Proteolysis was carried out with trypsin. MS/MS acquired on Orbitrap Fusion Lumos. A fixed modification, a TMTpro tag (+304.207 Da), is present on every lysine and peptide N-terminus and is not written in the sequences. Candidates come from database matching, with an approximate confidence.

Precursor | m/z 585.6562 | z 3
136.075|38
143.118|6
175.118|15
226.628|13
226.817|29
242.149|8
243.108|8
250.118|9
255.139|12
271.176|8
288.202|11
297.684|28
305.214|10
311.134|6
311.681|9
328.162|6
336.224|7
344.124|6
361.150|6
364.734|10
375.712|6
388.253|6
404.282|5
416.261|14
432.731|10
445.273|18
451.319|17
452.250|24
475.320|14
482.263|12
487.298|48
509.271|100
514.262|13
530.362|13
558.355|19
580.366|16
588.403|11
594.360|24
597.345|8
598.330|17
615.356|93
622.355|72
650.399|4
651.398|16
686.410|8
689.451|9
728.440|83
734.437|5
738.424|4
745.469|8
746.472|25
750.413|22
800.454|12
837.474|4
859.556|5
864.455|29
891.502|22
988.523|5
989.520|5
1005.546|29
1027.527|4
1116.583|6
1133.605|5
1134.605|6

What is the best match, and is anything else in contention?
M[+15.9949]GLQNYLQAQIR
Probability: 0.99

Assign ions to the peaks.
175.118: y1
288.202: y2
416.261: y3
487.298: y4
615.356: y5
728.440: y6
891.502: y7
1005.546: y8
1133.605: y9
452.250: b1
509.271: b2
622.355: b3
750.413: b4
864.455: b5
1027.527: b6
271.176: y2-NH3
598.330: y5-NH3
988.523: y8-NH3
1116.583: y9-NH3
445.273: b2-CH4SO
558.355: b3-CH4SO
686.410: b4-CH4SO
800.454: b5-CH4SO
594.360: a3
242.149: int LQ
243.108: int QN
328.162: int QAQ
136.075: imm Y
305.214: tag ion
989.520: y8-NH3 iso1
1134.605: y9 iso1

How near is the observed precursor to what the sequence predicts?
Compared with the calculated m/z (585.6563), the error amounts to -0.1 ppm.